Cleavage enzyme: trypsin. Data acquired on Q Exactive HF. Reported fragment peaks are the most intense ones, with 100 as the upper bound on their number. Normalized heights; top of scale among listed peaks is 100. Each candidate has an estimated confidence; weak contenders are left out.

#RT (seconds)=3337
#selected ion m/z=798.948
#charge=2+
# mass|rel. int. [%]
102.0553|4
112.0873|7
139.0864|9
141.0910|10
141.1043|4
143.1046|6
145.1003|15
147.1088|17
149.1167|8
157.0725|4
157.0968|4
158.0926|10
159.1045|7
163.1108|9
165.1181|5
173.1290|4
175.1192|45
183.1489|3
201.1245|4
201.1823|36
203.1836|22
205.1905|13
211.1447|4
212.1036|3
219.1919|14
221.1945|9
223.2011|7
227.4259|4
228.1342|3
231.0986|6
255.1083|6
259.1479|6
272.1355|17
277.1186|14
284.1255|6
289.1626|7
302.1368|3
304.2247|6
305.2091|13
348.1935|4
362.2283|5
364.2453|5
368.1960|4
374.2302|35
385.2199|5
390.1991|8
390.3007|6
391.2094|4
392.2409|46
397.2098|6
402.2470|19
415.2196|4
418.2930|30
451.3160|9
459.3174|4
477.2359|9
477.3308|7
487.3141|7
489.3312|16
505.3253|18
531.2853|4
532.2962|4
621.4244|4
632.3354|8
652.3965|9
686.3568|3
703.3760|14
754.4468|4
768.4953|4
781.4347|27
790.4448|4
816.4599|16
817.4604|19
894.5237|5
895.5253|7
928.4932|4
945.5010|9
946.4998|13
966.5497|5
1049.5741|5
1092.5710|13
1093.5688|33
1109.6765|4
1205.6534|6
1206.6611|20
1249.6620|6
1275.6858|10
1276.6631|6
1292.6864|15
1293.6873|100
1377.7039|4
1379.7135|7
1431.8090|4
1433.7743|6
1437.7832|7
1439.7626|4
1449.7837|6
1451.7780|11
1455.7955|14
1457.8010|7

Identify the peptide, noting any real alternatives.
(+304.21)-SIFEIATELNR, probability 99%

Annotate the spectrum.
b1: 392.24
y1: 175.12
b4: 781.43
y3: 402.25
b2: 505.33
y2-NH3: 272.14
y7: 816.46
y6: 703.38
y9: 1092.57
y1-NH3: 158.09
b3: 652.40
y8: 945.50
y5: 632.34
b2-H2O: 487.31
immonium R-NH3: 112.09
y2: 289.16
a2: 477.33
y10: 1205.65
internal-ATE-H2O: 284.13
y3-NH3: 385.22
b5: 894.52
a1: 364.25
immonium E: 102.06
y4: 531.29
prec-NH3 2+: 790.44
internal-EIAT: 415.22
internal-ATE: 302.14

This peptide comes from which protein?
Dihydrolipoamide acetyltransferase component of pyruvate dehydrogenase complex (A0A8C2S1Y8), residues 381 to 391.

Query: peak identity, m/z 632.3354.
The ion observed at m/z 632.3354 is y5. It represents the last 5 residues (TELNR), charge 1+.

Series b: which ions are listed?
b1, b2, b3, b4 and b5.

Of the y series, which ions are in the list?
y1, y2, y3, y4, y5, y6, y7, y8, y9 and y10.